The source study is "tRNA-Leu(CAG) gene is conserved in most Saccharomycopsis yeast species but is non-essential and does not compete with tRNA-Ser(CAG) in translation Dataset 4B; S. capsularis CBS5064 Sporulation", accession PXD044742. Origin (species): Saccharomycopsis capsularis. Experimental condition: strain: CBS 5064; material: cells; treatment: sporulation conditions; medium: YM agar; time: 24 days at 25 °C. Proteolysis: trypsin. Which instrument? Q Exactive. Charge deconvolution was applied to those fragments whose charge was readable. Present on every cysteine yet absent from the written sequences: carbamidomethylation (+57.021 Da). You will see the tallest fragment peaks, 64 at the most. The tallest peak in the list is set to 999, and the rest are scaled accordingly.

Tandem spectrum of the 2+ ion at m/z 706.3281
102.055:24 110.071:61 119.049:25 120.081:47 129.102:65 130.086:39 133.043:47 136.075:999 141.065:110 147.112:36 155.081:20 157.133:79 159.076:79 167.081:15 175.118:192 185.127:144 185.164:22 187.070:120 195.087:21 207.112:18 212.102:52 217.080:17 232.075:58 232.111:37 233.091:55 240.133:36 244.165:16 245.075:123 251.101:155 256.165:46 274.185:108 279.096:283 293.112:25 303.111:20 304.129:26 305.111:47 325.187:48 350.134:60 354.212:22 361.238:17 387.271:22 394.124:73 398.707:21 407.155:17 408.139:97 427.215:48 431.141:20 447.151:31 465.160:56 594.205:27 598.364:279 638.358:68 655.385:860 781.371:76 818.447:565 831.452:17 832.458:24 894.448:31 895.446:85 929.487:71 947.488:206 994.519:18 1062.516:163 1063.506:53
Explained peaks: 102.055 Imm-E | 136.075 Imm-Y | 155.081 internal-GP | 159.076 a2 | 175.118 y1 | 187.070 b2 | 212.102 internal-PN | 217.080 internal-DE-CO | 245.075 internal-DE | 251.101 internal-DY-CO | 274.185 y2 | 279.096 internal-DY | 293.112 internal-EY | 325.187 internal-PNI | 350.134 b3 | 387.271 y3 | 394.124 internal-DYD | 408.139 internal-YDE | 447.151 b4-H2O | 465.160 b4 | 594.205 b5 | 598.364 y5 | 638.358 y6-NH3 | 655.385 y6 | 818.447 y7 | 929.487 y8-H2O | 947.488 y8 | 1062.516 y9
Match: ADYDEYGPNIVR 99%
Mods: none | Chemical formula: C62H90N16O22 | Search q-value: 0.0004 | Source protein: Actin-related protein 3 (DASC09_028270, A0AAV5QL51) | Residues: 411-422 | Neutral mass: 1410.642 Da | Order not shown by the fragments: A1-D2, P8-N9